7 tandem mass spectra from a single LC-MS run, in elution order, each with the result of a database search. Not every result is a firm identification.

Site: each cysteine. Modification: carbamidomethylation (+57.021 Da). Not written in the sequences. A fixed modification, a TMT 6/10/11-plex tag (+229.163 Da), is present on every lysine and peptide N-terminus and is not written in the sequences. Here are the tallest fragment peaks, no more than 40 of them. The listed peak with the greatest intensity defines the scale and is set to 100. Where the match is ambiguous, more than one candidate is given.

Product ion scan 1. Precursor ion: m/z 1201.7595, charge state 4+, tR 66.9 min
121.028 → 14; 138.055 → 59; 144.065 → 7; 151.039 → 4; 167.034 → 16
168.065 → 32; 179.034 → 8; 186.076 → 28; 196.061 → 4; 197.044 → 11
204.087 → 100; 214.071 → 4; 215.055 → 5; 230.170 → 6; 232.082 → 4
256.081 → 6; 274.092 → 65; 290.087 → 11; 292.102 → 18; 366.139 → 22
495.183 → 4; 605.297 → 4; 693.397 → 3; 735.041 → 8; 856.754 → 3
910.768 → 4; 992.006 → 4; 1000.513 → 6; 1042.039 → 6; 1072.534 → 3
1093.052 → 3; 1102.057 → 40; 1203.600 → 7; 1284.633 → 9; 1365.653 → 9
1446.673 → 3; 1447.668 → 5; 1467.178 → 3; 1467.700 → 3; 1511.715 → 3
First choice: no confident match

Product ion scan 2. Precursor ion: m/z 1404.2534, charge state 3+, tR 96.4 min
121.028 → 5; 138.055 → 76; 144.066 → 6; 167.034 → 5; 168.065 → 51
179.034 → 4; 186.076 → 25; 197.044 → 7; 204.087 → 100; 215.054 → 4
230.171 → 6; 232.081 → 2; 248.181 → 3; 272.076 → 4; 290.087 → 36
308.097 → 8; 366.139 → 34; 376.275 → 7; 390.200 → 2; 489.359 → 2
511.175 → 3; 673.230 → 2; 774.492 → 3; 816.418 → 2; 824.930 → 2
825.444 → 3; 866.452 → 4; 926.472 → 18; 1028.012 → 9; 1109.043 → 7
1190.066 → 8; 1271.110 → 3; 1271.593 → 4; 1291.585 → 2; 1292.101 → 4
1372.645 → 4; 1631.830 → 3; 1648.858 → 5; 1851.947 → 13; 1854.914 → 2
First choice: CVYN[Glycan:HexNAc4Hex7NeuGc2]CSFIK as its M+1 isotope - 90%
Elemental formula: C164[13C]8H275N21[15N]2O92S2; Share of listed intensity explained: 87%; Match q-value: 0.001
What each peak is:
121.028 → 5 = ?; 138.055 → 76 = HexNAc fragment oxonium; 144.066 → 6 = HexNAc fragment oxonium; 167.034 → 5 = ?; 168.065 → 51 = HexNAc-2H2O oxonium
179.034 → 4 = ?; 186.076 → 25 = HexNAc-H2O oxonium; 197.044 → 7 = ?; 204.087 → 100 = HexNAc oxonium; 215.054 → 4 = ?
230.171 → 6 = cleaved tag; 232.081 → 2 = ?; 248.181 → 3 = ?; 272.076 → 4 = ?; 290.087 → 36 = NeuGc-H2O oxonium
308.097 → 8 = NeuGc oxonium; 366.139 → 34 = HexHexNAc oxonium; 376.275 → 7 = y1; 390.200 → 2 = b1; 489.359 → 2 = y2
511.175 → 3 = ?; 673.230 → 2 = ?; 774.492 → 3 = ?; 816.418 → 2 = ?; 824.930 → 2 = Y0++
825.444 → 3 = ?; 866.452 → 4 = y5-NH3; 926.472 → 18 = Y1++; 1028.012 → 9 = Y2++; 1109.043 → 7 = Y3++
1190.066 → 8 = Y4++; 1271.110 → 3 = Y5++; 1271.593 → 4 = ?; 1291.585 → 2 = ?; 1292.101 → 4 = ?
1372.645 → 4 = ?; 1631.830 → 3 = ?; 1648.858 → 5 = Y0; 1851.947 → 13 = Y1; 1854.914 → 2 = ?

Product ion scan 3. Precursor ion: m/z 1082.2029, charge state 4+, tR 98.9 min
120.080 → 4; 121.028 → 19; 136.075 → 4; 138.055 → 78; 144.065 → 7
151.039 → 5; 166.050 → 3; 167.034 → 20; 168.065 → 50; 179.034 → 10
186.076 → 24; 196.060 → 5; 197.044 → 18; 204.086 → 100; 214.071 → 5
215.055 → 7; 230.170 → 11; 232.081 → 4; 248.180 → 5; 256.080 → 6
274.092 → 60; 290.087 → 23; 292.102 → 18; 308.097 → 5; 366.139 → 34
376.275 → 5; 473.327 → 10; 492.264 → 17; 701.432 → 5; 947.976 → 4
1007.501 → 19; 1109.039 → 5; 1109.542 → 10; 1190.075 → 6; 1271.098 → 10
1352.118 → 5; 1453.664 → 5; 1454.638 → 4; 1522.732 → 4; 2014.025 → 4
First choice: unassigned

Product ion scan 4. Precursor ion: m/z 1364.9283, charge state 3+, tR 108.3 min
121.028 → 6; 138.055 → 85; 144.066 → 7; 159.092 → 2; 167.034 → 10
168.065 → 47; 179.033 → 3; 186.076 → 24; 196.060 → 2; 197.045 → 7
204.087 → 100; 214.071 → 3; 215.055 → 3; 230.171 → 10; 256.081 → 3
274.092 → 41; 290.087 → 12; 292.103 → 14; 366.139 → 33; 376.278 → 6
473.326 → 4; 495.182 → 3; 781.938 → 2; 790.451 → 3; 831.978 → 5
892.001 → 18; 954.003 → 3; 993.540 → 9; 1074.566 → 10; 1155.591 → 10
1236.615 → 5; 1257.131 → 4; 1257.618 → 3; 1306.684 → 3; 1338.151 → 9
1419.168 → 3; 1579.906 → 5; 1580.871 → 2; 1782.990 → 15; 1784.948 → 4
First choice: not identified

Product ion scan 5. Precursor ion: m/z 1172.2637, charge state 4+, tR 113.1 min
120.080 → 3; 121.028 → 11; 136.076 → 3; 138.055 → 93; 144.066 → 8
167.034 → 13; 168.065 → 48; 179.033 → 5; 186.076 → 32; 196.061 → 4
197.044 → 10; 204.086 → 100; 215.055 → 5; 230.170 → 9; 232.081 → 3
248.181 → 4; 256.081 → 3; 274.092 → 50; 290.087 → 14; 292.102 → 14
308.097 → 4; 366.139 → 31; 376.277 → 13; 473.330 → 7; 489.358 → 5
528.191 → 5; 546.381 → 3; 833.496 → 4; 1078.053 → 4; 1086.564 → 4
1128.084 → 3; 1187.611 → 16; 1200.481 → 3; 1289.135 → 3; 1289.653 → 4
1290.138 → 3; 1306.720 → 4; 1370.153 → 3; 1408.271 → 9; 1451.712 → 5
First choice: SNYELNDTLSQMGIK plus an N-glycan near 2515 Da; its composition is open - 90%
What each peak is:
120.080 → 3 = ?; 121.028 → 11 = ?; 136.076 → 3 = immonium Y; 138.055 → 93 = HexNAc fragment oxonium; 144.066 → 8 = HexNAc fragment oxonium
167.034 → 13 = ?; 168.065 → 48 = HexNAc-2H2O oxonium; 179.033 → 5 = ?; 186.076 → 32 = HexNAc-H2O oxonium; 196.061 → 4 = ?
197.044 → 10 = ?; 204.086 → 100 = HexNAc oxonium; 215.055 → 5 = ?; 230.170 → 9 = cleaved tag; 232.081 → 3 = ?
248.181 → 4 = ?; 256.081 → 3 = ?; 274.092 → 50 = ?; 290.087 → 14 = ?; 292.102 → 14 = ?
308.097 → 4 = ?; 366.139 → 31 = HexHexNAc oxonium; 376.277 → 13 = y1; 473.330 → 7 = ?; 489.358 → 5 = y2
528.191 → 5 = Hex2HexNAc oxonium; 546.381 → 3 = y3; 833.496 → 4 = ?; 1078.053 → 4 = ?; 1086.564 → 4 = ?
1128.084 → 3 = ?; 1187.611 → 16 = Y1++; 1200.481 → 3 = ?; 1289.135 → 3 = Y2++; 1289.653 → 4 = ?
1290.138 → 3 = ?; 1306.720 → 4 = ?; 1370.153 → 3 = ?; 1408.271 → 9 = ?; 1451.712 → 5 = ?

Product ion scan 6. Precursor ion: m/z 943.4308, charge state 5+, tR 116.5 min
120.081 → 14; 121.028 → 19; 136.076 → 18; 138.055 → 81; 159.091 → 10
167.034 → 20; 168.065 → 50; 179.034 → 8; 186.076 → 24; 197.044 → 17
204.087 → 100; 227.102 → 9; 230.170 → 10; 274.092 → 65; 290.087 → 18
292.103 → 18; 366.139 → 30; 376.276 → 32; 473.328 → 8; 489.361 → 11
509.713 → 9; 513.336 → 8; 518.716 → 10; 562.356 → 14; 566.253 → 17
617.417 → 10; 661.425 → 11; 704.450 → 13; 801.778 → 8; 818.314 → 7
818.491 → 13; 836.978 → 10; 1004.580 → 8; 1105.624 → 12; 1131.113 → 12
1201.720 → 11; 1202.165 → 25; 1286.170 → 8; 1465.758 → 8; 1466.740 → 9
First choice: no confident match

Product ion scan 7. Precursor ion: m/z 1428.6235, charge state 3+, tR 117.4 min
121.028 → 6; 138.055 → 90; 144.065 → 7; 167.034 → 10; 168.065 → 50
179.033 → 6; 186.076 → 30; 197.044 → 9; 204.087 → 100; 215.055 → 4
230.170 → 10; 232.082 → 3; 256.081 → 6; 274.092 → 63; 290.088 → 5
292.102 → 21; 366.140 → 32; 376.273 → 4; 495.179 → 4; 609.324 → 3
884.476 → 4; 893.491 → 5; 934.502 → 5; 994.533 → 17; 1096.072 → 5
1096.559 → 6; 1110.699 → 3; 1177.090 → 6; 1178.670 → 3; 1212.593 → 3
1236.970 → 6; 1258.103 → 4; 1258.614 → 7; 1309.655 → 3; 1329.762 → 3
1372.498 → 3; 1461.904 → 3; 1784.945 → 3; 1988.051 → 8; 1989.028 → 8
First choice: no reliable match

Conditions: The sample was obtained from Bos taurus. Recorded for this sample: material: serum; time: 12-24 h after calving; mixed groups: retained placenta and physiologic puerperium samples plus pooled internal standard. Digestion enzyme: trypsin. Analysis was carried out on Q Exactive.